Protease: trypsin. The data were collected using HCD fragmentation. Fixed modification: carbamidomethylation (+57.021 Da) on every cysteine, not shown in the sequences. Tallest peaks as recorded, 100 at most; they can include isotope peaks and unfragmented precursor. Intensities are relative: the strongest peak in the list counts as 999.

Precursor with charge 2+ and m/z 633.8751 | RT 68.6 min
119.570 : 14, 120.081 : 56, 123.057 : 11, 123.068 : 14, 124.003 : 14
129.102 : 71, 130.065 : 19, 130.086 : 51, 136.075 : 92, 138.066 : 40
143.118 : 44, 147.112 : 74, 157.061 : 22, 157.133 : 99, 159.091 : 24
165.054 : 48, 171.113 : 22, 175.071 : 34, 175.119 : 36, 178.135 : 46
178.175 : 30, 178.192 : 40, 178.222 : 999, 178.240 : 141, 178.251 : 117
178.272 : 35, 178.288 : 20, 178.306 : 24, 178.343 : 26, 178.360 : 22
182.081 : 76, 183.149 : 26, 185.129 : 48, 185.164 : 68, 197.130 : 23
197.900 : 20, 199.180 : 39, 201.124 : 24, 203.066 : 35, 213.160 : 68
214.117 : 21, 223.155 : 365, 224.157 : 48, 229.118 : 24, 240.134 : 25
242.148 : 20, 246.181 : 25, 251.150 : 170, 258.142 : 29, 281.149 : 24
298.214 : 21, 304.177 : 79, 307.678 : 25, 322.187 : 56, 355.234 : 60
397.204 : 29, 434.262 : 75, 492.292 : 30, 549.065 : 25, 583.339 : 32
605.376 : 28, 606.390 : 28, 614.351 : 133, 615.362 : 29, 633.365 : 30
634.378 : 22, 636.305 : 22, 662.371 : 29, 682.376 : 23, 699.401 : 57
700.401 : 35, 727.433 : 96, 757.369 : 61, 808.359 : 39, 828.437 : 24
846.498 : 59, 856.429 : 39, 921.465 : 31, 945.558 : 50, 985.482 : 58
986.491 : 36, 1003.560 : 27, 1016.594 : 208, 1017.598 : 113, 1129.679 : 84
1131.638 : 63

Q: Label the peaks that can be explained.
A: 147.112 -> y1; 246.181 -> y2; 434.262 -> y4; 662.371 -> y6; 846.498 -> y8; 945.558 -> y9; 1016.594 -> y10; 1129.679 -> y11; 251.150 -> b2; 322.187 -> b3; 492.292 -> b5; 605.376 -> b6; 129.102 -> y1-H2O; 130.086 -> y1-NH3; 304.177 -> b3-H2O; 1003.560 -> b10-H2O; 223.155 -> a2; 242.148 -> int(AVA); 298.214 -> int(ALL); 355.234 -> int(IAVA); 224.157 -> a2 isotope; 1017.598 -> y10 isotope

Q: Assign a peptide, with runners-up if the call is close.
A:
1) HIAVALLDSTVK	0.99

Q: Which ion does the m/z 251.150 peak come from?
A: Peak m/z 251.150 -> b2: the first 2 residues (HI), charge 1+.

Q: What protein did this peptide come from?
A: (thale cress) hypothetical protein (AT9943_LOCUS11677, A0A7G2EPF5), residues 133 to 144; number of other genes with the same peptide: 3.

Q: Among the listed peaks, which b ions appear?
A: b2, b3, b5 and b6.

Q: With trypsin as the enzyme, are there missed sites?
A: There are none.